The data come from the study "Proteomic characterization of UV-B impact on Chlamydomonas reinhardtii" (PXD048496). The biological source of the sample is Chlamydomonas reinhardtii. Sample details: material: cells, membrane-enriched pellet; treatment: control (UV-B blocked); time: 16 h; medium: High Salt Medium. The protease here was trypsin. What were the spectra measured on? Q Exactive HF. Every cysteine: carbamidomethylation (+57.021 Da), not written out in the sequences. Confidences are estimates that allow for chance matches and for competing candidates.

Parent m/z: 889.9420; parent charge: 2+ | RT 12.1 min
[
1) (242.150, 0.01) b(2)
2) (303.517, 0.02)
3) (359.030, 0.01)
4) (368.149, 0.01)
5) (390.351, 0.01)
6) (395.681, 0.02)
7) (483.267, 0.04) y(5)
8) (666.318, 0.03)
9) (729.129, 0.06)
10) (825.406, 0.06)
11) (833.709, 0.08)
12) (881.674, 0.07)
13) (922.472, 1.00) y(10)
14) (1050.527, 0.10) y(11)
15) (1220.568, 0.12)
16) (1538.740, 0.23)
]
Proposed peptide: LQAGSGSGAQPPSSAPGGPR
Match confidence: fairly confident
Lower-ranked matches: nothing close
Modifications: none; Formula: C73H119N25O27; Share of listed intensity explained: 61%; Bond coverage: 4 of 19; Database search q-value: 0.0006; Protein: non-specific serine/threonine protein kinase (CHLRE_09g412750v5, A0A2K3DFR1); Protein positions: 1370-1389; Taxon: Chlamydomonas reinhardtii; Measured neutral mass: 1777.869 Da